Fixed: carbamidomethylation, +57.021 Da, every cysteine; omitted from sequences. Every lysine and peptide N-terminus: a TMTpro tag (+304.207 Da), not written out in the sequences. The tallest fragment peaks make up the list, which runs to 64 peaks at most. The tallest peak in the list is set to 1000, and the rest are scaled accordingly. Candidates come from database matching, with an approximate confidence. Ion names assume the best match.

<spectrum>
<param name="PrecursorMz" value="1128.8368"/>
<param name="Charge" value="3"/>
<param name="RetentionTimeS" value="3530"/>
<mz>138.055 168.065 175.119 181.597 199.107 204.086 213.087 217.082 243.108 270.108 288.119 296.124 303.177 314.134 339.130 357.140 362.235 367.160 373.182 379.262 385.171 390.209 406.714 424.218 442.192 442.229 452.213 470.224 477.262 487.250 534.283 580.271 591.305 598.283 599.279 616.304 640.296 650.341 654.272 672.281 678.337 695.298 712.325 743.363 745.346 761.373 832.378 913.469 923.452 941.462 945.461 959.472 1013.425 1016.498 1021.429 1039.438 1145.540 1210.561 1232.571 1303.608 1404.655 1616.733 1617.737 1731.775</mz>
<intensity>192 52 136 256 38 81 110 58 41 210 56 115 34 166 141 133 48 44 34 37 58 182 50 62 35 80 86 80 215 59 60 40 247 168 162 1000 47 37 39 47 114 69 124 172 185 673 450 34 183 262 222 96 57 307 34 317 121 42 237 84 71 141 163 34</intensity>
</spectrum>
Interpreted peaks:
m/z 175.119: y1
m/z 303.177: y2
m/z 390.209: y3
m/z 616.304: y5
m/z 745.346: y6
m/z 832.378: y7
m/z 945.461: y8
m/z 1016.498: y9
m/z 1145.540: y10
m/z 1232.571: y11
m/z 1303.608: y12
m/z 1404.655: y13
m/z 1616.733: y15
m/z 362.235: b1
m/z 477.262: b2
m/z 534.283: b3
m/z 591.305: b4
m/z 678.337: b5
m/z 599.279: y5-NH3
m/z 761.373: b6-H3PO4
m/z 959.472: b8-H3PO4
m/z 1039.438: b8-H2O
m/z 650.341: a5
m/z 199.107: int(PT)
m/z 213.087: int(PD)
m/z 217.082: int(DT)
m/z 243.108: int(QN)
m/z 270.108: int(PGD)
m/z 288.119: int(DTA)
m/z 296.124: int(PDT-H2O)
m/z 314.134: int(PDT)
m/z 357.140: int(PGDS)
m/z 385.171: int(PDTA)
m/z 442.192: int(PESQ)
m/z 470.224: int(PGDSL)
m/z 598.283: int(PGDSLQ)
m/z 1617.737: y15 13C
Interpretation: GDGGST[Phospho]PTPGDSLQNPDTASEALSEPESQR
Confidence: highly likely, 90%
Modified residues: phosphorylation on T6
Formula: C128[13C]7H216N37[15N]2O60P
Calculated monoisotopic mass: 3383.4963 Da
Mass error: -2.3 ppm
Share of listed intensity explained: 74%
From protein: Mitoguardin 2 (Miga2, Q8BK03)
Species: Mus musculus
Precursor neutral mass: 3383.489 Da

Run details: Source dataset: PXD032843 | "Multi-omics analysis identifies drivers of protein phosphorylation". The sample under study is from Mus musculus. Recorded for this sample: strain: Collaborative Cross strains (mixed in multiplex); material: heart; treatment: fasted 6 hours; extract: Fe-NTA phosphopeptide enrichment; multiplexed samples: male and female mice of 58 Collaborative Cross strains plus pooled reference. Protein digestion was performed with trypsin. Fragmented using HCD.